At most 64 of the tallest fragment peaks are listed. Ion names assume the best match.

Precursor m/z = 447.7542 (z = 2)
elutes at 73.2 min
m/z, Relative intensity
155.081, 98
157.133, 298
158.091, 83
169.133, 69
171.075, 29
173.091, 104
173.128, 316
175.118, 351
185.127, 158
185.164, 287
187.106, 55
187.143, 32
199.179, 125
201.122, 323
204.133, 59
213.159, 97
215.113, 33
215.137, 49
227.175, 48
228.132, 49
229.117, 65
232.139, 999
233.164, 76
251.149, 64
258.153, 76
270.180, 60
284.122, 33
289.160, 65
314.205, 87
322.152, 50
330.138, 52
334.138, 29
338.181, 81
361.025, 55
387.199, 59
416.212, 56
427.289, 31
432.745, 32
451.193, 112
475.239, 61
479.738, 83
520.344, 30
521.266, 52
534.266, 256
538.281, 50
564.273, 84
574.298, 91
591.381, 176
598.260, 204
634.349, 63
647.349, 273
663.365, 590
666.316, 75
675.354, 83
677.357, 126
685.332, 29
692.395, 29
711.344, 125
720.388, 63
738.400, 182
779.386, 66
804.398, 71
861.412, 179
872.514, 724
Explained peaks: y1-NH3 158.091 | a2 173.128 | y1 175.118 | b2 201.122 | y2-NH3 215.113 | y2 232.139 | b3 314.205 | b4 427.289 | y5-NH3 564.273 | b6 663.365 | y6-NH3 677.357 | a7 692.395 | b7 720.388
Leading candidate: SLILVDGR, carrying a sodium ion in place of a proton (+21.982 Da) at an undetermined site - 90%
Precursor neutral mass: 893.494 Da

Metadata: Protein digestion was performed with trypsin. Measured on Q Exactive.